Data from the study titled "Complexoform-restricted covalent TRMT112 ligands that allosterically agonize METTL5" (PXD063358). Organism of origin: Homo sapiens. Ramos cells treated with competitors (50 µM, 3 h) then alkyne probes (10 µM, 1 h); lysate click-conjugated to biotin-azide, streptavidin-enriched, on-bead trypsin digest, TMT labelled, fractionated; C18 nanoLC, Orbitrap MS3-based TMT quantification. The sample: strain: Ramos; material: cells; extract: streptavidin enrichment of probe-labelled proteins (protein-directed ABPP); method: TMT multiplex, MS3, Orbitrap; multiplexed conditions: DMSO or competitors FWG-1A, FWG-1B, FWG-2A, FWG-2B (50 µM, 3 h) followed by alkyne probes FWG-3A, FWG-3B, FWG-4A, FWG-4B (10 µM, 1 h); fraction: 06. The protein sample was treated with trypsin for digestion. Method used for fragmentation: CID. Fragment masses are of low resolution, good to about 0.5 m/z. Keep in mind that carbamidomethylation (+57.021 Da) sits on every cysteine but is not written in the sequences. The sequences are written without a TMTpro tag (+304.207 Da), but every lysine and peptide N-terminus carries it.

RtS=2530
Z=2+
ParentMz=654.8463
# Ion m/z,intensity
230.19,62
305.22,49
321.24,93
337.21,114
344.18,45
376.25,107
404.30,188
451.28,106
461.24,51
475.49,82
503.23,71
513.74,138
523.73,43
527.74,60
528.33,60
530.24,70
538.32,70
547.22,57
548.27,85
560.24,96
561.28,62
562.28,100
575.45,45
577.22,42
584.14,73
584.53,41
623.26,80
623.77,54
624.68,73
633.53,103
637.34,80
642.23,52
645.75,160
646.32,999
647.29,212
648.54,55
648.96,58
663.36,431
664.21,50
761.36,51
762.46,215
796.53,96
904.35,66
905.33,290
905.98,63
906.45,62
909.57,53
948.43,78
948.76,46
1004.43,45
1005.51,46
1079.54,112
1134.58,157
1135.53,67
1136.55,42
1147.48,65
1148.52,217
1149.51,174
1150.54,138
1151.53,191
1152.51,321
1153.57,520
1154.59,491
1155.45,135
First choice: VGSDVWGER (0.99)
Modifications: only the fixed ones
Elemental formula: C51[13C]7H90N14[15N]2O18
Explained intensity: 40%
Bond coverage: 8 of 8
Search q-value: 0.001
From protein: Coiled-coil domain-containing protein 71L (CCDC71L, Q8N9Z2)
Species: Homo sapiens
Order not fixed by the main ion series: none
Ion assignments: 344.18 -> y3-NH3; 376.25 -> a1; 404.30 -> b1; 461.24 -> b2; 547.22 -> y4; 548.27 -> b3; 645.75 -> precursor-H2O^2+; 646.32 -> y5; 647.29 -> y5 13C; 663.36 -> b4; 664.21 -> b4 13C; 761.36 -> y6; 762.46 -> b5; 905.33 -> y8; 948.43 -> b6; 1005.51 -> b7; 1134.58 -> b8; 1135.53 -> b8 13C